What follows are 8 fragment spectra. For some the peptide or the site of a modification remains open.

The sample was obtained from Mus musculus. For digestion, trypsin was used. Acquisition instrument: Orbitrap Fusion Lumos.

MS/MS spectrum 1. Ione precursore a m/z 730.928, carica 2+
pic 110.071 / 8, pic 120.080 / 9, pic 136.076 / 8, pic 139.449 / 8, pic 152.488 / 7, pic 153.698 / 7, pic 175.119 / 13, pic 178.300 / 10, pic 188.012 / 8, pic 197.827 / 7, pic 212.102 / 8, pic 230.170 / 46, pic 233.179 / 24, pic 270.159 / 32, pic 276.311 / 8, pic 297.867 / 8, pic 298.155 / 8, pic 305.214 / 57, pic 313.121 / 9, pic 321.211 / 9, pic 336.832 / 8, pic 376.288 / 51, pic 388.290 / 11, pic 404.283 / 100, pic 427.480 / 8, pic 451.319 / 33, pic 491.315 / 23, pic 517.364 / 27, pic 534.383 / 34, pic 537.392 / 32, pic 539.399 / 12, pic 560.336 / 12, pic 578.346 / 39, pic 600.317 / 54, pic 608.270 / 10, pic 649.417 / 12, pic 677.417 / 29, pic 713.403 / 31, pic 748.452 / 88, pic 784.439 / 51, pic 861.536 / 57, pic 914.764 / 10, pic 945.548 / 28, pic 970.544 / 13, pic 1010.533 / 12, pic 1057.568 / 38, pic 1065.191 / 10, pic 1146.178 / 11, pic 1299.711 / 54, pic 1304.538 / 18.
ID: [+304.2071]-VSSVALC[+45.9877]K[+304.2071], fairly confident
Peak assignments:
451.32	y1
600.32	y2
713.40	y3
784.44	y4
970.54	y6
1057.57	y7
404.28	b1
491.32	b2
578.35	b3
677.42	b4
748.45	b5
861.54	b6
1010.53	b7
560.34	b3-H2O
376.29	a1
649.42	a4
305.21	whole tag

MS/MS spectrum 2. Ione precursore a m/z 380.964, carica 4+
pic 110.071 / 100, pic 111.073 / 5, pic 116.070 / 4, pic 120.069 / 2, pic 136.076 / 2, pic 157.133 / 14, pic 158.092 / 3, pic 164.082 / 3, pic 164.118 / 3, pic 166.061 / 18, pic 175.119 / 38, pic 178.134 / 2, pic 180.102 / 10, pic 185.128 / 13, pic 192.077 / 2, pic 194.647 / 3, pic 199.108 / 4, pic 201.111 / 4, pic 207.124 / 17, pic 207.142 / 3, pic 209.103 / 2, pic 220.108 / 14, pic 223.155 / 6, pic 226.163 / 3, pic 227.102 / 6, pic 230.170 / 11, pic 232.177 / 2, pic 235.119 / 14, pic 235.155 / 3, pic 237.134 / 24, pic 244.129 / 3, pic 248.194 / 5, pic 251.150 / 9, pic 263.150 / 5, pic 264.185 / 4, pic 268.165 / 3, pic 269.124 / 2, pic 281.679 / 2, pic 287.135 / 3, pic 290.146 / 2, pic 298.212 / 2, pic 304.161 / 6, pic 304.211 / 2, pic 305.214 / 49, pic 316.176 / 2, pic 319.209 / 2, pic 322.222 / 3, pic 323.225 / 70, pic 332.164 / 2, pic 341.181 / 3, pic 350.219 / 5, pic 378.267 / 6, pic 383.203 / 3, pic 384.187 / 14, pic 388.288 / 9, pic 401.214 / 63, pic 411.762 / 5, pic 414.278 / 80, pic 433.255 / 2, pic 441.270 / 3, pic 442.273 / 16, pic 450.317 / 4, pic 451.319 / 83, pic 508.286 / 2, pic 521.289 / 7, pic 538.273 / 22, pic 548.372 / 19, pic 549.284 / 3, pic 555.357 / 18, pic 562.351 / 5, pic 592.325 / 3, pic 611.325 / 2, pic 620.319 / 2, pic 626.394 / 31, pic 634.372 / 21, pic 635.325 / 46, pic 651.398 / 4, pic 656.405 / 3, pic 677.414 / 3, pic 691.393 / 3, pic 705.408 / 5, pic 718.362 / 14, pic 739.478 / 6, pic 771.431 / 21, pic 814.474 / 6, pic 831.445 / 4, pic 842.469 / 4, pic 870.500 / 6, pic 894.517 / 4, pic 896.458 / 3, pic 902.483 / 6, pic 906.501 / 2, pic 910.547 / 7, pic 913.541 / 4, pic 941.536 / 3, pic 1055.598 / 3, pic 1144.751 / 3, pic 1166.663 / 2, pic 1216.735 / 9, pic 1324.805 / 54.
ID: (+304.21)-HLALM(+15.99)PHPER, confident
Theoretical neutral mass: 1519.8254 Da | From protein: Phosphoribosylformylglycinamidine synthase (Pfas, Q5SUR0) | Order taken from the database: none
Peak assignments:
175.12	y1
304.16	y2
401.21	y3
201.11	y3^2
538.27	y4
635.33	y5
442.27	b1
555.36	b2
626.39	b3
739.48	b4
158.09	y1-NH3
287.14	y2-NH3
383.20	y3-H2O
384.19	y3-NH3
718.36	y6-CH4SO
831.45	y7-CH4SO
902.48	y8-CH4SO
414.28	a1
298.21	int. LAL
332.16	int. ALM(+15.99)
110.07	immonium H
305.21	whole tag
111.07	immonium H M+1

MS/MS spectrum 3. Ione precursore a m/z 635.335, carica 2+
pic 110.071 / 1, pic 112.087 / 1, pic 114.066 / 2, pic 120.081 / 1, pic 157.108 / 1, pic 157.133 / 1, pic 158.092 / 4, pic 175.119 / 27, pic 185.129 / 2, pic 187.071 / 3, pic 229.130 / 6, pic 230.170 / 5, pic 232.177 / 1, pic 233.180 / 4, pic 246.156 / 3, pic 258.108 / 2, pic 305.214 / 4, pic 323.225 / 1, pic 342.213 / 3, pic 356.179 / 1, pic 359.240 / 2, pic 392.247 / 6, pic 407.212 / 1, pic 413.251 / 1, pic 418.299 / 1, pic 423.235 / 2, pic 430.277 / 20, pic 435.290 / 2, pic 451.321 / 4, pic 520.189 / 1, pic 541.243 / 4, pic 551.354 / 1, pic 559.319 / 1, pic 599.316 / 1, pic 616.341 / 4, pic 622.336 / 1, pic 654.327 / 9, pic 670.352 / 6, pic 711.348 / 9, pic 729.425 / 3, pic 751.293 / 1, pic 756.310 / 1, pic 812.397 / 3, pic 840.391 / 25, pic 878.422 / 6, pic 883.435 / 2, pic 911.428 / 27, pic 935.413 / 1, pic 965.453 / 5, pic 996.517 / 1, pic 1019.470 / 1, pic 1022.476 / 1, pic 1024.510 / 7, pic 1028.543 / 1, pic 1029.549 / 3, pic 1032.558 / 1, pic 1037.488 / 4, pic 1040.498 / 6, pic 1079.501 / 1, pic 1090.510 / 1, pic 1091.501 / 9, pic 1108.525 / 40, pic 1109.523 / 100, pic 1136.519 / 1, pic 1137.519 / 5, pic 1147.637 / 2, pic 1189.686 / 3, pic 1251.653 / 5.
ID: [+304.2071]-SC[+45.9877]LGEALAR, leaning; alternatively [+304.2071]-SC[+45.9877]IGEALAR, doubtful
Mass alone cannot separate the I and L versions.
Peak assignments (first sequence):
175.12	y1
246.16	y2
359.24	y3
430.28	y4
559.32	y5
616.34	y6
729.43	y7
878.42	y8
392.25	b1
541.24	b2
654.33	b3
711.35	b4
840.39	b5
911.43	b6
1024.51	b7
157.11	y1-H2O
158.09	y1-NH3
229.13	y2-NH3
342.21	y3-NH3
413.25	y4-NH3
599.32	y6-NH3
812.40	a5
883.44	a6
996.52	a7
157.13	int. AL-CO
185.13	int. AL
187.07	int. GE
258.11	int. GEA
112.09	immonium R-NH3
305.21	whole tag

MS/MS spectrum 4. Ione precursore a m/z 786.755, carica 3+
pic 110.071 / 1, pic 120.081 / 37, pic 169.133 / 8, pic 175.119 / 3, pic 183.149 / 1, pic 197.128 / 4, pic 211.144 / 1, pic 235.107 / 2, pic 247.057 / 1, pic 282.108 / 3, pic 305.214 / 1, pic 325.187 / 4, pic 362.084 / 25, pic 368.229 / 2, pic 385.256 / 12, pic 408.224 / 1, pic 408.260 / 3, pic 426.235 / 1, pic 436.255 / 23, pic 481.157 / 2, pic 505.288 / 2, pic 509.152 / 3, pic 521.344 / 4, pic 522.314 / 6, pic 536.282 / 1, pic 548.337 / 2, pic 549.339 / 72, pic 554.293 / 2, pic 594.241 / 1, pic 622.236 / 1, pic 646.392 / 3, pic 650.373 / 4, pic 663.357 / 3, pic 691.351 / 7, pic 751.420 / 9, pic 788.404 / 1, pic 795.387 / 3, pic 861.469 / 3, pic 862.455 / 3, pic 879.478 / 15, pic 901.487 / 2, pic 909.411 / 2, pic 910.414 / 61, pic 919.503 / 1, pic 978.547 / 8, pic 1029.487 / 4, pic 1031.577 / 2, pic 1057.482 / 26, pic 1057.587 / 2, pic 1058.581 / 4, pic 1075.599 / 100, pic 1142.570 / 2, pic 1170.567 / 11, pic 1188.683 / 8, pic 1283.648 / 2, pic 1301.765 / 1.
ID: [+304.2071]-MIPC[+45.9877]DFLIPVQTQHPIR, fairly confident
Peak assignments:
175.12	y1
385.26	y3
522.31	y4
650.37	y5
751.42	y6
879.48	y7
978.55	y8
1075.60	y9
1188.68	y10
1301.77	y11
436.26	b1
549.34	b2
646.39	b3
795.39	b4
910.41	b5
1057.48	b6
1170.57	b7
1283.65	b8
368.23	y3-NH3
505.29	y4-NH3
861.47	y7-H2O
862.46	y7-NH3
1057.59	y9-H2O
1058.58	y9-NH3
408.26	a1
521.34	a2
1029.49	a6
1142.57	a7
169.13	int. PV-CO
183.15	int. IP-CO
197.13	int. PV
211.14	int. IP
247.06	int. PC[+45.9877]
325.19	int. PVQ
362.08	int. PC[+45.9877]D
426.24	int. PVQT
509.15	int. PC[+45.9877]DF
554.29	int. PVQTQ
622.24	int. PC[+45.9877]DFL
691.35	int. PVQTQH
110.07	immonium H
120.08	immonium F
305.21	whole tag

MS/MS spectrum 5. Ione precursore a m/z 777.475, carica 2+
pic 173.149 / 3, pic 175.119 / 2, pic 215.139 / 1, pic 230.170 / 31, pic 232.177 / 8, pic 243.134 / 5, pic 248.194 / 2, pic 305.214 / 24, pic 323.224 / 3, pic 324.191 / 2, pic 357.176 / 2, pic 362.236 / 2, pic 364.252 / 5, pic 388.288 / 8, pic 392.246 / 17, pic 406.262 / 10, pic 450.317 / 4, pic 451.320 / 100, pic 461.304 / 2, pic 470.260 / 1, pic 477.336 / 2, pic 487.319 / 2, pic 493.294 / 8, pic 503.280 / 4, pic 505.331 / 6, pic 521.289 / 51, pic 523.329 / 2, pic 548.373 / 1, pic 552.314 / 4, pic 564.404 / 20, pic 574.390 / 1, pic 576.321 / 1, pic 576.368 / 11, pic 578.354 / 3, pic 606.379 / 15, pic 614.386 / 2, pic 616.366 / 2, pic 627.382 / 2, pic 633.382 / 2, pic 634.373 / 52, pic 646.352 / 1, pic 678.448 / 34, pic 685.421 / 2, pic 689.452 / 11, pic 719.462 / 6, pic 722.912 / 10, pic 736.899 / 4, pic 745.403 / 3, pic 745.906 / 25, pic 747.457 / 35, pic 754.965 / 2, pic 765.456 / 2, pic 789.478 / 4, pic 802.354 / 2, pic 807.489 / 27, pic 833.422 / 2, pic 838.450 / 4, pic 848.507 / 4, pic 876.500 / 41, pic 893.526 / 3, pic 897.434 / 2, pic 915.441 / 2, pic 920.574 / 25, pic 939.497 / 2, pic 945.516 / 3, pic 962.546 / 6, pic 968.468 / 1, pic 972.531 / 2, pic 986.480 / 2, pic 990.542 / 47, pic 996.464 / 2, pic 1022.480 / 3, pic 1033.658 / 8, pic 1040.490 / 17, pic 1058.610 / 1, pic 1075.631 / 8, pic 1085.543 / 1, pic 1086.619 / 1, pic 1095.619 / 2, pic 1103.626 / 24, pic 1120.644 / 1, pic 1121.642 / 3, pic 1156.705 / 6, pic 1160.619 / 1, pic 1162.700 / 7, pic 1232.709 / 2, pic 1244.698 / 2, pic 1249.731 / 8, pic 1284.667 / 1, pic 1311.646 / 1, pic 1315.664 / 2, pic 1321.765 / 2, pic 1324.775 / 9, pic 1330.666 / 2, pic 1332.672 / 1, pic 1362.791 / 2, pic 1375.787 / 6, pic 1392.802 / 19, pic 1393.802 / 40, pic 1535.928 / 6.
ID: (+304.21)-SEILENIK(+304.21), confident
Theoretical neutral mass: 1552.9322 Da | From protein: Early endosome antigen 1 (Eea1, Q8BL66) | Order taken from the database: none
Peak assignments:
451.32	y1
564.40	y2
678.45	y3
807.49	y4
920.57	y5
1033.66	y6
1162.70	y7
392.25	b1
521.29	b2
634.37	b3
747.46	b4
876.50	b5
990.54	b6
1103.63	b7
789.48	y4-H2O
503.28	b2-H2O
616.37	b3-H2O
972.53	b6-H2O
364.25	a1
493.29	a2
606.38	a3
719.46	a4
848.51	a5
962.55	a6
1075.63	a7
215.14	int. EI-CO
243.13	int. EI
357.18	int. LEN
470.26	int. ILEN
305.21	whole tag

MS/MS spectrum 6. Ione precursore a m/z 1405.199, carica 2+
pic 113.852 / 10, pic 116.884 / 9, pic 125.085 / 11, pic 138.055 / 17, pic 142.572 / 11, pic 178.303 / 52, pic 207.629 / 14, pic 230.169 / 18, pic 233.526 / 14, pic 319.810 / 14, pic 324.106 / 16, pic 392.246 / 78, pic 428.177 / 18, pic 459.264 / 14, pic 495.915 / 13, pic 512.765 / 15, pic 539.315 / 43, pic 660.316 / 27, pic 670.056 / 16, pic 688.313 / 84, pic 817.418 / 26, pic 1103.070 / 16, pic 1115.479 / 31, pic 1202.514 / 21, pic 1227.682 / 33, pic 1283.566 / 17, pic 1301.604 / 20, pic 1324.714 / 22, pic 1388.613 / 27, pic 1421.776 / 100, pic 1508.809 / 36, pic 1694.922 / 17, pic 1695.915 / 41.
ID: [+304.2071]-SFC[+45.9877]PGGTDSVSPPPSIITQENLGR, fairly confident
From protein: (E3-independent) E2 ubiquitin-conjugating enzyme UBE2O (Ube2o, Q6ZPJ3)
Peak assignments:
459.26	y4
817.42	y7
1227.68	y11
1324.71	y12
1421.78	y13
1508.81	y14
1694.92	y16
392.25	b1
539.32	b2
688.31	b3
1115.48	b8
1202.51	b9
1388.61	b11
1283.57	b10-H2O
660.32	a3
428.18	int. PGGTD

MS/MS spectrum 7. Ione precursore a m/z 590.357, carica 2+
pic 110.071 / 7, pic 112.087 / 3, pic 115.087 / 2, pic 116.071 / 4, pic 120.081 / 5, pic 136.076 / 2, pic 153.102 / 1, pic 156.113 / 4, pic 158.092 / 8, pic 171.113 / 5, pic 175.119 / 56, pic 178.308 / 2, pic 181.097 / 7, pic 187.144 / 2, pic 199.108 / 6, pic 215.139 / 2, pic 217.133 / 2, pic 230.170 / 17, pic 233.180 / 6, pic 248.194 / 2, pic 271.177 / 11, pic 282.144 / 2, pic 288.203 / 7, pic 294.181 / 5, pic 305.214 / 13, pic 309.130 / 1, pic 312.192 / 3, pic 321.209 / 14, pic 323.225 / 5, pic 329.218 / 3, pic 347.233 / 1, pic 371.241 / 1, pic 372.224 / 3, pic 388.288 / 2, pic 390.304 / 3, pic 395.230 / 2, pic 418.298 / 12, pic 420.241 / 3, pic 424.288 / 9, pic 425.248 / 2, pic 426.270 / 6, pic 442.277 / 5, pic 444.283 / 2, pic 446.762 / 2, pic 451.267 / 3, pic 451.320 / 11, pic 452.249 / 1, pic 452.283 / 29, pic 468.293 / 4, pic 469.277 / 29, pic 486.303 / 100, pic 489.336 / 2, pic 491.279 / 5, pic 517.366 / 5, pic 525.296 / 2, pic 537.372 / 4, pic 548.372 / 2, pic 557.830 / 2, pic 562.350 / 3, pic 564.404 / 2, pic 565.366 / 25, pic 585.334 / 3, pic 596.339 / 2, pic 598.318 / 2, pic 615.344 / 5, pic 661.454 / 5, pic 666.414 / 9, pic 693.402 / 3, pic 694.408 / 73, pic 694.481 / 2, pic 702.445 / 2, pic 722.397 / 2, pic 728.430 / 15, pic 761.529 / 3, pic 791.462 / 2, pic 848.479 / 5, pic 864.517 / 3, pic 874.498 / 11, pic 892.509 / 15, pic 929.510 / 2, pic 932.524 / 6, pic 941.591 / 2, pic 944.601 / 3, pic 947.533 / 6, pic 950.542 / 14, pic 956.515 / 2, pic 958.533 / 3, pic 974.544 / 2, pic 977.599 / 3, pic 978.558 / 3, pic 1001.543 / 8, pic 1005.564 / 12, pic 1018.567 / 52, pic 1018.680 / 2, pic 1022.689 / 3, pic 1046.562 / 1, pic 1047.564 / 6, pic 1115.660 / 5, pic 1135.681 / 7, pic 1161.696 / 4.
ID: (+304.21)-FLEPTLR, confident
Theoretical neutral mass: 1178.6984 Da | From protein: Aspartate--tRNA ligase, cytoplasmic (Dars1, Q922B2) | Order taken from the database: none
Peak assignments:
175.12	y1
288.20	y2
486.30	y4
615.34	y5
728.43	y6
452.28	b1
565.37	b2
694.41	b3
791.46	b4
892.51	b5
158.09	y1-NH3
271.18	y2-NH3
371.24	y3-H2O
372.22	y3-NH3
468.29	y4-H2O
469.28	y4-NH3
598.32	y5-NH3
874.50	b5-H2O
424.29	a1
537.37	a2
666.41	a3
864.52	a5
171.11	int. PT-CO
181.10	int. PT-H2O
187.14	int. TL-CO
199.11	int. PT
215.14	int. TL
294.18	int. PTL-H2O
312.19	int. PTL
112.09	immonium R-NH3
120.08	immonium F
305.21	whole tag

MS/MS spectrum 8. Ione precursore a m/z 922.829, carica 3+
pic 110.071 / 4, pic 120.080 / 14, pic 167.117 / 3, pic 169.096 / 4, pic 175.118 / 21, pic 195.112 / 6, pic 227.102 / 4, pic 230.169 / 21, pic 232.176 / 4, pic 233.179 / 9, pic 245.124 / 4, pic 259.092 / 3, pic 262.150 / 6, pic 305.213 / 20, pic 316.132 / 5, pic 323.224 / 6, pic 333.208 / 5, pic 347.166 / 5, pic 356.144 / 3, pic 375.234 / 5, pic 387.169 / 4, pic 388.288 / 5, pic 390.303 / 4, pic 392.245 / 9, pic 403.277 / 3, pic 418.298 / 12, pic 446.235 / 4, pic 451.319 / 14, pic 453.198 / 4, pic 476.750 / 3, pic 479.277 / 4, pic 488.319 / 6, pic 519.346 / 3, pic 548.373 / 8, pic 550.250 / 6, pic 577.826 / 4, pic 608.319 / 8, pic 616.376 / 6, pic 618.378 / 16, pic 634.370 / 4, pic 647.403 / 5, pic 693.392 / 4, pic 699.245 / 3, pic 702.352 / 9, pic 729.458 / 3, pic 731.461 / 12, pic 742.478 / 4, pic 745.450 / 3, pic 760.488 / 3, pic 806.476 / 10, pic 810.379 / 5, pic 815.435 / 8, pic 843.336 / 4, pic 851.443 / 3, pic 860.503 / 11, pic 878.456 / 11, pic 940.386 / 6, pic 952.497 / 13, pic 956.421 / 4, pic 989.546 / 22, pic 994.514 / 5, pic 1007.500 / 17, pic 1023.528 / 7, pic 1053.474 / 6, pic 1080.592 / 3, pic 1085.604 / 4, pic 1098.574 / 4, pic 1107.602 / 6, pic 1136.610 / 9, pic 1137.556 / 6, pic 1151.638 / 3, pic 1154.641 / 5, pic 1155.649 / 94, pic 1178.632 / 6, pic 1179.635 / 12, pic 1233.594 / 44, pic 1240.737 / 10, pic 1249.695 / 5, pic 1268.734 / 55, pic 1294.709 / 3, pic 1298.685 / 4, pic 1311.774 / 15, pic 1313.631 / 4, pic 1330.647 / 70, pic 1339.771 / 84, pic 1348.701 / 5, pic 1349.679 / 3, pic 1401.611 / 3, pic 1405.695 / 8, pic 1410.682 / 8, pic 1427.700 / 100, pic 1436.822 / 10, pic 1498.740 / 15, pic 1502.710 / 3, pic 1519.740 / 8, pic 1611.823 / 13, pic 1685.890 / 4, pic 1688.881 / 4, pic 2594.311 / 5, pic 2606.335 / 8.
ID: [+304.2071]-SSEK[+304.2071]DLAPPPEEC[+45.9877]LQLISR, fairly confident
From protein: Nuclear pore complex protein Nup88 (Nup88, Q8CEC0)
Peak assignments:
175.12	y1
262.15	y2
375.23	y3
488.32	y4
616.38	y5
729.46	y6
878.46	y7
1007.50	y8
1233.59	y10
1330.65	y11
1427.70	y12
1498.74	y13
1611.82	y14
392.25	b1
479.28	b2
608.32	b3
1155.65	b5
1268.73	b6
1339.77	b7
1436.82	b8
245.12	y2-NH3
1313.63	y11-NH3
1410.68	y12-NH3
1240.74	a6
1311.77	a7
167.12	int. PP-CO
169.10	int. AP
195.11	int. PP
227.10	int. PE
259.09	int. EE
356.14	int. PEE
453.20	int. PPEE
550.25	int. PPPEE
699.25	int. PPPEEC[+45.9877]
305.21	whole tag